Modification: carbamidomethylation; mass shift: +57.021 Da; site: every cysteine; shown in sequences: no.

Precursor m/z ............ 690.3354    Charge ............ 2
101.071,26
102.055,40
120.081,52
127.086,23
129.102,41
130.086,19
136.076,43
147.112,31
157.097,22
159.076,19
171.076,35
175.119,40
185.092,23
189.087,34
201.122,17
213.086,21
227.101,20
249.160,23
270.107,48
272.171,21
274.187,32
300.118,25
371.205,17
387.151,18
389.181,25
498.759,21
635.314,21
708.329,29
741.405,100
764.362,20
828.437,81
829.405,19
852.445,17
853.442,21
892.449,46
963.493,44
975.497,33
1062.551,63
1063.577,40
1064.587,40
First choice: TSESFSPVCLPR, confident, 99%
Formula: C59H94N16O20S
Explained intensity: 38%
Bonds covered: 6 of 11
Order not shown by the fragments: T1-S2, E3-S4, P7-L10
Assignments:
101.071,26 [unknown]
102.055,40 [imm. E]
120.081,52 [imm. F]
127.086,23 [unknown]
129.102,41 [unknown]
130.086,19 [unknown]
136.076,43 [unknown]
147.112,31 [unknown]
157.097,22 [unknown]
159.076,19 [unknown]
171.076,35 [b2-H2O]
175.119,40 [y1]
185.092,23 [unknown]
189.087,34 [b2]
201.122,17 [unknown]
213.086,21 [unknown]
227.101,20 [unknown]
249.160,23 [unknown]
270.107,48 [unknown]
272.171,21 [y2]
274.187,32 [unknown]
300.118,25 [b3-H2O]
371.205,17 [y6++]
387.151,18 [b4-H2O]
389.181,25 [unknown]
498.759,21 [unknown]
635.314,21 [unknown]
708.329,29 [unknown]
741.405,100 [y6]
764.362,20 [unknown]
828.437,81 [y7]
829.405,19 [unknown]
852.445,17 [unknown]
853.442,21 [unknown]
892.449,46 [unknown]
963.493,44 [unknown]
975.497,33 [y8]
1062.551,63 [unknown]
1063.577,40 [unknown]
1064.587,40 [unknown]

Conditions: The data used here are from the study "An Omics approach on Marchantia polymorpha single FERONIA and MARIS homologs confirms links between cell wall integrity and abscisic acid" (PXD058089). Derived from Marchantia polymorpha. Recorded for this sample: run type: fraction series; material: thallus with rhizoids; pooled conditions: Tak-1, Tak-2, Mpfer-1, Mpmri-1; extract: strong cation exchange fractionation; fraction: SCX fraction 6. The proteins underwent trypsin digestion. Instrument and fragmentation method: Q Exactive Plus, HCD.